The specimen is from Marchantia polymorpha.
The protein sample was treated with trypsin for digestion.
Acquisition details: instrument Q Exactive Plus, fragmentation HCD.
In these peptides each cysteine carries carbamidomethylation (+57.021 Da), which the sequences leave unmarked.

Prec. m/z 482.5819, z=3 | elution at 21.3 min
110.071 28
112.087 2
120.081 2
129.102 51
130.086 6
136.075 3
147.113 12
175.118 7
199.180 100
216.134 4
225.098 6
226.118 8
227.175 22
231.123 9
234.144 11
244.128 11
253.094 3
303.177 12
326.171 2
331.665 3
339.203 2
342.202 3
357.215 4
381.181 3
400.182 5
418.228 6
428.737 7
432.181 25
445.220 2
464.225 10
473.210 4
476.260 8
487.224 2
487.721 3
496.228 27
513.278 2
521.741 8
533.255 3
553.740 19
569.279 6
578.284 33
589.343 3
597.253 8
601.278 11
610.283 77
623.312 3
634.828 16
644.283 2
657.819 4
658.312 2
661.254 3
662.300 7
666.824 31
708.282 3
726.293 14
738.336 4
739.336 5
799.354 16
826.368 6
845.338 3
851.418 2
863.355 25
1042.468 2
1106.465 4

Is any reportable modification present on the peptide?
Yes, it is modified: oxidation on M10.

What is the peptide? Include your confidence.
IILDKHEDTM(+15.99)SK
Match confidence: 0.99

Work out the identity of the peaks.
[(110.071, "H immonium"), (129.102, "y1-H2O"), (130.086, "y1-NH3"), (147.113, "y1"), (199.180, "a2"), (216.134, "y2-H2O"), (227.175, "b2"), (234.144, "y2"), (244.128, "internal-DK"), (342.202, "internal-ILD"), (357.215, "internal-LDK"), (381.181, "y3"), (400.182, "y7-CH4SO²⁺"), (418.228, "y4-CH4SO"), (432.181, "y7²⁺"), (487.224, "y8-H2O²⁺"), (487.721, "y8-H2O²⁺ M+1"), (496.228, "y8²⁺"), (521.741, "y9-CH4SO²⁺"), (533.255, "y5-CH4SO"), (553.740, "y9²⁺"), (578.284, "y10-CH4SO²⁺"), (597.253, "y5"), (601.278, "y10-H2O²⁺"), (610.283, "y10²⁺"), (634.828, "y11-CH4SO²⁺"), (657.819, "y11-H2O²⁺"), (658.312, "y11-NH3²⁺"), (662.300, "y6-CH4SO"), (666.824, "y11²⁺"), (708.282, "y6-H2O"), (726.293, "y6"), (799.354, "y7-CH4SO"), (845.338, "y7-H2O"), (863.355, "y7")]

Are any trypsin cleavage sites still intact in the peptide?
missed=1; after K5.

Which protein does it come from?
26S proteasome non-ATPase regulatory subunit 1 homolog (AXG93_2458s1040, A0A176VH78), residues 823 to 834.

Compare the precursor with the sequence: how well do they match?
Theory gives m/z 482.5817; the error is then +0.5 ppm.